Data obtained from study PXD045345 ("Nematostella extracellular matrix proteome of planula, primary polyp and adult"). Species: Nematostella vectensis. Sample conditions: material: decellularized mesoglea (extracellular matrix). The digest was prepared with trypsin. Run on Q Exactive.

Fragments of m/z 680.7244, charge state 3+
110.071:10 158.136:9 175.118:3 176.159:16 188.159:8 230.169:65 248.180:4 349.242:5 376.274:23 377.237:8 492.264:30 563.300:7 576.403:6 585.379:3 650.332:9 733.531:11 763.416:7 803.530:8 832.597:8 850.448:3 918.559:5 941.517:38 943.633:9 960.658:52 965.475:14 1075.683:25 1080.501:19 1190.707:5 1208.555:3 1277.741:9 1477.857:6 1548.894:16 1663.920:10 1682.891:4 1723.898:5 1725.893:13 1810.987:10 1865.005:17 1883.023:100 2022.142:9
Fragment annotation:
* 230.169 = whole tag
* 960.658 = y4
* 492.264 = b2
* 1075.683 = y5
* 376.274 = y1
* 1080.501 = b8
* 1548.894 = y10
* 965.475 = b7
* 733.531 = y2
* 1663.920 = y11
* 650.332 = b4
* 1277.741 = y7
* 943.633 = y4-NH3
* 377.237 = b1
* 832.597 = y3
* 563.300 = b3
* 763.416 = b5
* 1477.857 = y9
* 1190.707 = y6
* 349.242 = a1
* 1208.555 = b9
* 850.448 = b6
First choice: [TMT6plex]-FDASLSDDQVK[TMT6plex]K[TMT6plex]
Certainty: almost certain
PTMs: a TMT 6/10/11-plex tag on the N-terminus, a TMT 6/10/11-plex tag on K11 and a TMT 6/10/11-plex tag on K12
Matched intensity: 56%
Taxon: Nematostella vectensis
Precursor neutral mass: 2039.151 Da
Residues whose order the peaks leave open: none